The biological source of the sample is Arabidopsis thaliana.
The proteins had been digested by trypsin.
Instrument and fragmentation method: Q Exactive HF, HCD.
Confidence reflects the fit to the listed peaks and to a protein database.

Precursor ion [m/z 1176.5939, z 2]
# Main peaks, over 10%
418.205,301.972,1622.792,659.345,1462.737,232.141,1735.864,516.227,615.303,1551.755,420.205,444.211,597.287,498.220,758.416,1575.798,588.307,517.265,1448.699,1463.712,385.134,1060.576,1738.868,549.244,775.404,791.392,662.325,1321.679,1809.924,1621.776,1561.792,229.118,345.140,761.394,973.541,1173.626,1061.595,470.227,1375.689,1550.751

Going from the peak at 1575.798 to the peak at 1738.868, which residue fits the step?
The gap is 163.070, which matches tyrosine (Y), residue mass 163.063.

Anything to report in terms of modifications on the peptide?
No reportable modification.

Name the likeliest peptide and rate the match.
VSQEVAYLSSDADLVILEGMGR (very strong, 99%)

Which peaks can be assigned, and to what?
y2: 232.141
int(SQE): 345.140
y4: 420.205
b4: 444.211
y5: 549.244
b6-NH3: 597.287
y6: 662.325
y7: 775.404
y11: 1173.626
y13: 1375.689
y14: 1462.737
y15: 1575.798
y16: 1738.868
y17: 1809.924

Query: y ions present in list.
y2, y4, y5, y6, y7, y11, y13, y14, y15, y16 and y17.

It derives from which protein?
Damage-control phosphatase ARMT1-like metal-binding domain-containing protein (At4g35360, A0A654FVS7), residues 301 to 322; it is shared, with other genes numbering 2.

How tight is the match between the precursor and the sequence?
From the calculated m/z, 1176.5912, an error of +2.3 ppm follows.